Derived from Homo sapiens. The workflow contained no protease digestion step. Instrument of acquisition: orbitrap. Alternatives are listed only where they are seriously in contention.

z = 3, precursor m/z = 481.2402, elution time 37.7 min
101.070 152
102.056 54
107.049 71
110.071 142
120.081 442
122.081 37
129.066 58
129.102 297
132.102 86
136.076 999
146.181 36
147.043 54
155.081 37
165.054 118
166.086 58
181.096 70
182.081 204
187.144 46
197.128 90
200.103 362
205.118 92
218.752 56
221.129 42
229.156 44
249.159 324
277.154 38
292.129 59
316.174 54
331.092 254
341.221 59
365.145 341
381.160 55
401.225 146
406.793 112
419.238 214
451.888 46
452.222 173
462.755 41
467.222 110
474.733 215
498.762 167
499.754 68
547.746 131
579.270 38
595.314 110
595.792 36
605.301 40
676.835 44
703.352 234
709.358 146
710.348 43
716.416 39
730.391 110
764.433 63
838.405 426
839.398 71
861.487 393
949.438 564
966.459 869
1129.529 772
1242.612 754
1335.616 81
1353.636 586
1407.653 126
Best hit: AQLYQENKREY
Match confidence: 99%
Could also be: none close
Elemental formula: C63H96N18O21
Monoisotopic mass: 1440.6997 Da
Bond coverage: 8 of 10
Peak identities:
101.070 152 Imm-Q
102.056 54 Imm-E
107.049 71 none
110.071 142 none
120.081 442 none
122.081 37 none
129.066 58 none
129.102 297 none
132.102 86 none
136.076 999 Imm-Y
146.181 36 none
147.043 54 none
155.081 37 none
165.054 118 none
166.086 58 none
181.096 70 none
182.081 204 y1+
187.144 46 none
197.128 90 none
200.103 362 b2+
205.118 92 none
218.752 56 none
221.129 42 none
229.156 44 none
249.159 324 LY-CO internal
277.154 38 LY internal
292.129 59 YQ internal
316.174 54 none
331.092 254 none
341.221 59 none
365.145 341 none
381.160 55 none
401.225 146 none
406.793 112 none
419.238 214 none
451.888 46 none
452.222 173 none
462.755 41 none
467.222 110 y3+
474.733 215 y7-H2O++
498.762 167 none
499.754 68 none
547.746 131 none
579.270 38 none
595.314 110 y4+
595.792 36 none
605.301 40 none
676.835 44 y10-H2O++
703.352 234 none
709.358 146 y5+
710.348 43 none
716.416 39 none
730.391 110 none
764.433 63 none
838.405 426 y6+
839.398 71 none
861.487 393 none
949.438 564 y7-NH3+
966.459 869 y7+
1129.529 772 y8+
1242.612 754 y9+
1335.616 81 none
1353.636 586 y10-NH3+
1407.653 126 none